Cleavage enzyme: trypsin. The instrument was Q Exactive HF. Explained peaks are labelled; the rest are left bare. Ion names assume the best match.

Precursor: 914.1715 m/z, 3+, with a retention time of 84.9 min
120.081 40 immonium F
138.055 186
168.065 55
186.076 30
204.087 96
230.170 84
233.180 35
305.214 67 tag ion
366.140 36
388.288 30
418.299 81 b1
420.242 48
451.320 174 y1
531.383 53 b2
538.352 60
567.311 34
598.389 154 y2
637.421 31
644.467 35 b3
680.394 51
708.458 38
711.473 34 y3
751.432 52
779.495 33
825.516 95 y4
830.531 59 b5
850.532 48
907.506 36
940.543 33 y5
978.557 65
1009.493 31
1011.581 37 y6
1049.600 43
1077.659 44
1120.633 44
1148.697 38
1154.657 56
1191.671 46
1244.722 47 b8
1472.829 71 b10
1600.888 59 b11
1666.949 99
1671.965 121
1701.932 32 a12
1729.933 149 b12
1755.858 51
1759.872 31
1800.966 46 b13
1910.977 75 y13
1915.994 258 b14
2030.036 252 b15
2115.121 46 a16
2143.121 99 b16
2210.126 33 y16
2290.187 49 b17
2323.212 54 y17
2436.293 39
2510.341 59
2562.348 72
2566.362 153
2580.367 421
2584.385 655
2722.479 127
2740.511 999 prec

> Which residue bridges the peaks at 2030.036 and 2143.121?
Gap: 113.085 | Match: leucine or isoleucine (L/I) | Residue mass: 113.084

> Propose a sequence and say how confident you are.
(+304.21)-LILADREEVEQEADNIFK(+304.21), 0.99

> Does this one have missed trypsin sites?
The enzyme failed to cut after R6, giving a count of 1.

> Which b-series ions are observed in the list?
b1, b2, b3, b5, b8, b10, b11, b12, b13, b14, b15, b16 and b17.